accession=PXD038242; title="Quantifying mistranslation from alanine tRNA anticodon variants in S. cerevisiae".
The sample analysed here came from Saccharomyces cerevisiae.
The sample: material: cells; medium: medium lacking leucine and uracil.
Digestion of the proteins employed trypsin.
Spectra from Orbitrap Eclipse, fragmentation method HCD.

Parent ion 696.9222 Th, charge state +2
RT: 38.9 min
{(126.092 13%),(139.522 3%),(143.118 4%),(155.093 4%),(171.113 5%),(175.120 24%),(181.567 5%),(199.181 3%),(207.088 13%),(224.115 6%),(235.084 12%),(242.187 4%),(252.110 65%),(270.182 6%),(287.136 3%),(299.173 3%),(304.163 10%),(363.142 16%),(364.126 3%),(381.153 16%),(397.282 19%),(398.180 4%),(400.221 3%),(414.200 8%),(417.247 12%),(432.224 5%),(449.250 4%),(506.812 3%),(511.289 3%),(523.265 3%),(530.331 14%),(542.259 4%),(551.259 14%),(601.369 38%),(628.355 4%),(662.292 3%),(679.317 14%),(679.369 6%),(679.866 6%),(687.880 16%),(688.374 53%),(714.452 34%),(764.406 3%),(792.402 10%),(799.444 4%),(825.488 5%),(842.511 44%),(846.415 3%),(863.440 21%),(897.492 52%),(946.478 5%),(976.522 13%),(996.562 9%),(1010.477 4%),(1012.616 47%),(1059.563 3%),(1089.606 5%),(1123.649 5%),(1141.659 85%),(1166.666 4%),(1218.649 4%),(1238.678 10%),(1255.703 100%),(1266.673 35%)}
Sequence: not identified